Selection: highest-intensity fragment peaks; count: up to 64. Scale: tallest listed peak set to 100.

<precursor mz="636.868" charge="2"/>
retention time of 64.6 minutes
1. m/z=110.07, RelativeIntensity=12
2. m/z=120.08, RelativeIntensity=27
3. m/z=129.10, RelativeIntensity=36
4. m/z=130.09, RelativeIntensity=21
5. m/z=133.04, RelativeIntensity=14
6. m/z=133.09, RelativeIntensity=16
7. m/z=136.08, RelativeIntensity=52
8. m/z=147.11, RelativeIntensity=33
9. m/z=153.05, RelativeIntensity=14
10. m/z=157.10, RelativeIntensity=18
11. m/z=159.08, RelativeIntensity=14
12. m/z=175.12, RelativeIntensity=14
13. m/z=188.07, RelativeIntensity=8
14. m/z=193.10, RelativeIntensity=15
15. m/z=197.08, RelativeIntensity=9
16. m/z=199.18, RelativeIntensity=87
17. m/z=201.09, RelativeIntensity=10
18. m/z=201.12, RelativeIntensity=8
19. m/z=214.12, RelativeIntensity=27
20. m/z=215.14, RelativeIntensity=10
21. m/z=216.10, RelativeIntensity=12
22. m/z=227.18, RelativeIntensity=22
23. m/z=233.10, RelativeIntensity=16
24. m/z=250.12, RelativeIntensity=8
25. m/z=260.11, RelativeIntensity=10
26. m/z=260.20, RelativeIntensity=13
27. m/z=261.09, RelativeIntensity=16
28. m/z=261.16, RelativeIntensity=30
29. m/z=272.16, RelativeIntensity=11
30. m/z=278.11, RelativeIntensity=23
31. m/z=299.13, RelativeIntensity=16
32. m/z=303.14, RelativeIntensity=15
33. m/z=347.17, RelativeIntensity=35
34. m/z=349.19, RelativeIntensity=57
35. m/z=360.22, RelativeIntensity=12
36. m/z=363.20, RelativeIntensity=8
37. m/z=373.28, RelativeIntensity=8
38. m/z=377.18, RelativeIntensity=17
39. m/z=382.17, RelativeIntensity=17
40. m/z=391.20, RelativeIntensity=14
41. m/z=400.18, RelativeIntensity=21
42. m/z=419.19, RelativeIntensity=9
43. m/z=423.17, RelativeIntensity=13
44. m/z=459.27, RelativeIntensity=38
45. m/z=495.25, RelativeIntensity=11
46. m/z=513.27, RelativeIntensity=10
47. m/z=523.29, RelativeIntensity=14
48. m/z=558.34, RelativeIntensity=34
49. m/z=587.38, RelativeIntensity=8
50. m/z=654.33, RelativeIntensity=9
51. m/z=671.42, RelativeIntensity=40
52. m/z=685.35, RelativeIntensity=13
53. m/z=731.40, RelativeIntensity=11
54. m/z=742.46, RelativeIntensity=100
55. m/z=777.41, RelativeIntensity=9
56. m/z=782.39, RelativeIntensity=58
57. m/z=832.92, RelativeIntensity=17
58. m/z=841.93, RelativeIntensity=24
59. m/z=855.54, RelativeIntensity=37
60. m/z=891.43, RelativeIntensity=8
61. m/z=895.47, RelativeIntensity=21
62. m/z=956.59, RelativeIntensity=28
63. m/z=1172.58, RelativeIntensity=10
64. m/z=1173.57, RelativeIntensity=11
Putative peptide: TGGTTIALVGQVR
Assignment confidence: 99%
Mods: none
Intensity explained: 27%
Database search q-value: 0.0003
Source protein: 40S ribosomal protein S21 (A0A0F7SQ05)
Position in protein: 48-60
Species: Phaffia rhodozyma
Order taken from the database: T1-G2, G10-V12
Assignments: 175.12 y1+, 459.27 y4+, 558.34 y5+, 671.42 y6+, 742.46 y7+, 855.54 y8+, 956.59 y9+, 159.08 b2+, 216.10 b3+, 299.13 b4-H2O+, 400.18 b5-H2O+, 513.27 b6-H2O+
Probable second peptide in the scan: VGGYIGAMYVNK, charge 2, m/z 636.33; its peaks: 147.11 y1+, 157.10 b2+, 214.12 b3+, 261.16 y2+, 360.22 y3+, 377.18 b4+, 523.29 y4+, 654.33 y5+, 782.39 y7+, 895.47 y8+, 1172.58 y11+

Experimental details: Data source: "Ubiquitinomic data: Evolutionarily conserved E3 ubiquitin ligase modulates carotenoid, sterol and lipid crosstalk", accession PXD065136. organism=Phaffia rhodozyma. Sample conditions: strain: CBS 6938; material: cells; time: 12 h culture; extract: K-ε-GG ubiquitin remnant peptide enrichment. Protein digestion was performed with trypsin. Spectra were recorded on Q Exactive HF-X using HCD fragmentation.